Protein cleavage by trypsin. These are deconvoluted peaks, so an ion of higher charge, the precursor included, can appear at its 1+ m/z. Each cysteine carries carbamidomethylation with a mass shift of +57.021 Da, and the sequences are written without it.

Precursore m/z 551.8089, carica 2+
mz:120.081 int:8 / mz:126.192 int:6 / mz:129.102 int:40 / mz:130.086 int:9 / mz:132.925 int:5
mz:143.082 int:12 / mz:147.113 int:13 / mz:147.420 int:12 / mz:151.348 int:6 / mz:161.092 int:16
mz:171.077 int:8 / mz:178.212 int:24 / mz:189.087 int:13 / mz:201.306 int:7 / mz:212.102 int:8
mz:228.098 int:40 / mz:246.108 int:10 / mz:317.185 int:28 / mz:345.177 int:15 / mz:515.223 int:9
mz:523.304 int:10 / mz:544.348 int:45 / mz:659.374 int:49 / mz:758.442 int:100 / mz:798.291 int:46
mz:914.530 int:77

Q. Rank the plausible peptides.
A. STGVVDLGNIK
Est. probability: 99%
Other contenders: none

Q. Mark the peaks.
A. 147.113 y1+, 544.348 y5+, 659.374 y6+, 758.442 y7+, 914.530 y9+, 189.087 b2+, 246.108 b3+, 345.177 b4+, 129.102 y1-H2O+, 130.086 y1-NH3+, 171.077 b2-H2O+, 228.098 b3-H2O+, 161.092 a2+, 317.185 a4+

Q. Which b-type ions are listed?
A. b2, b3 and b4.